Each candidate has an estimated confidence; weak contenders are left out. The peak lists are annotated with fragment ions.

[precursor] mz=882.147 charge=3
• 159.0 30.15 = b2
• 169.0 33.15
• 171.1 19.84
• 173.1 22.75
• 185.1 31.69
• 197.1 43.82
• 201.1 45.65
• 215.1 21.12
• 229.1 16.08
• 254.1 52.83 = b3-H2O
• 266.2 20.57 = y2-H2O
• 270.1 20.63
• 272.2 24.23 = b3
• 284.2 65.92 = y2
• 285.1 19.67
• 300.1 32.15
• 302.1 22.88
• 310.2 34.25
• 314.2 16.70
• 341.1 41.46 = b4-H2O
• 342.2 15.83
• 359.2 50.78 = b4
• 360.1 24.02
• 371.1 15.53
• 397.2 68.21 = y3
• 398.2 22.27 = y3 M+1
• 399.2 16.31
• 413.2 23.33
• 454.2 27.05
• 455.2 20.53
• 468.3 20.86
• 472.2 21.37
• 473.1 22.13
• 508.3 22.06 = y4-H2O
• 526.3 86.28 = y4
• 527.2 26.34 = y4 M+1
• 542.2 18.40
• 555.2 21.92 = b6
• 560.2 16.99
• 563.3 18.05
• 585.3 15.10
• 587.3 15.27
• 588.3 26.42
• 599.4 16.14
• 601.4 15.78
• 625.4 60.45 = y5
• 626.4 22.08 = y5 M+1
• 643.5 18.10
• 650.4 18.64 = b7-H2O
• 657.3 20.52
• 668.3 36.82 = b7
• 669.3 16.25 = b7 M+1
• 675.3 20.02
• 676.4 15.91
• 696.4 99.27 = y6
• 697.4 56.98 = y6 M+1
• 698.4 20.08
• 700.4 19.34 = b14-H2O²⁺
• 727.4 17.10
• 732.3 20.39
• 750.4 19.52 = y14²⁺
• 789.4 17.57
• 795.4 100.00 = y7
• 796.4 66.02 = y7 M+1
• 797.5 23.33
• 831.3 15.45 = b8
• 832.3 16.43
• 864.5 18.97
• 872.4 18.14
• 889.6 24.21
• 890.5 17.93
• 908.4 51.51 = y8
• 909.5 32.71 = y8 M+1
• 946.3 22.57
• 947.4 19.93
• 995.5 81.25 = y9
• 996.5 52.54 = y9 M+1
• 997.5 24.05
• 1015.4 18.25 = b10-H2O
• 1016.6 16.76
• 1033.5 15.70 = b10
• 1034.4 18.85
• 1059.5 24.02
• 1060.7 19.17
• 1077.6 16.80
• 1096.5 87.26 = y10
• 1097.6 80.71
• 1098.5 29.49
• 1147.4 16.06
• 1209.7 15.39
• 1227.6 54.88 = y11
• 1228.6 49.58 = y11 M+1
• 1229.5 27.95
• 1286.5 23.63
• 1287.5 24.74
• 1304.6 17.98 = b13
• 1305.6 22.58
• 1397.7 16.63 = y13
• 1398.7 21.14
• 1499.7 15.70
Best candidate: ASLSPVIYDSLTGLMTSLVAVELEK[Label:13C(6)15N(2)]
Certainty: high
Other possibilities: none
Intensity explained: 52%
Backbone bonds with an ion: 20 of 24

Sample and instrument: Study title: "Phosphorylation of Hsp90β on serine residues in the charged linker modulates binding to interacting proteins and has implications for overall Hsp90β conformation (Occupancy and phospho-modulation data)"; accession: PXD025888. The sample was taken from Homo sapiens. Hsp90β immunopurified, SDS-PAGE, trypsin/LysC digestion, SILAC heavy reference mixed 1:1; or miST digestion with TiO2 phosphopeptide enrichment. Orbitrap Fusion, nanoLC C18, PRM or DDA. Acquisition instrument: Orbitrap Fusion. MS2 resolution: low (0.5 m/z tolerance).